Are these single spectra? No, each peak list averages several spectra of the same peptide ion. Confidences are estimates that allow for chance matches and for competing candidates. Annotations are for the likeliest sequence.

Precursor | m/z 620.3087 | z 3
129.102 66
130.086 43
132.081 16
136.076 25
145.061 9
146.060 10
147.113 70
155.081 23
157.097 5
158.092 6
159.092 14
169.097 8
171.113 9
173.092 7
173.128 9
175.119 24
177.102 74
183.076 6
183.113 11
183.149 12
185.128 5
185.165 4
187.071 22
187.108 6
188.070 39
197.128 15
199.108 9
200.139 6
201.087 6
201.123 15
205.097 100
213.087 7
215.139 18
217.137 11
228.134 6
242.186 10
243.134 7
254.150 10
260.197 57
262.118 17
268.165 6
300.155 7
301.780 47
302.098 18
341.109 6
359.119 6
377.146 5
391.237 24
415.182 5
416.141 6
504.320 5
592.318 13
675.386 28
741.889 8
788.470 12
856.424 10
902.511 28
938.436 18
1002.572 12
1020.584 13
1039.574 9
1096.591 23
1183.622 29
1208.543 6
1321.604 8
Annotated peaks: 147.113: y1 +K, 260.197: y2 +L, 391.237: y3 +M, 504.320: y4 +L, 675.386: y6 +GN, 788.470: y7 +L, 902.511: y8 +N, 1039.574: y9 +H, 1096.591: y10 +G, 1183.622: y11 +S, 592.318: y11^2, 741.889: y14^2 +GEL, 856.424: y17^2 +GGN[Deamidated], 205.097: b2 +FG, 262.118: b3 +G, 377.146: b4 +N[Deamidated], 129.102: y1-H2O, 130.086: y1-NH3, 242.186: y2-H2O, 177.102: a2, 145.061: internal-SG, 171.113: internal-LG, 173.128: internal-LS-CO, 183.113: internal-LS-H2O, 187.071: internal-GE, 200.139: internal-NL-CO, 201.123: internal-LS, 215.139: internal-EL-CO, 228.134: internal-NL, 243.134: internal-EL, 300.155: internal-GEL, 302.098: internal-N[Deamidated]GE, 359.119: internal-GN[Deamidated]GE, 415.182: internal-N[Deamidated]GEL
Suggested sequence: FGGN[Deamidated]GELSGHNLGNLMLK
Certainty: secure
Modified residues: deamidation on N4 | Elemental formula: C80H127N23O26S | Matched intensity: 67% | Bonds covered: 14 of 17 | Protein: Putative gluconeogenesis factor (ybhK, P75767) | Position in protein: 85-102 | Organism: Escherichia coli | Order taken from the database: G5-L7, G13-N14

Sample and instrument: Organism(s): Escherichia coli. Spectra were acquired by HCD fragmentation.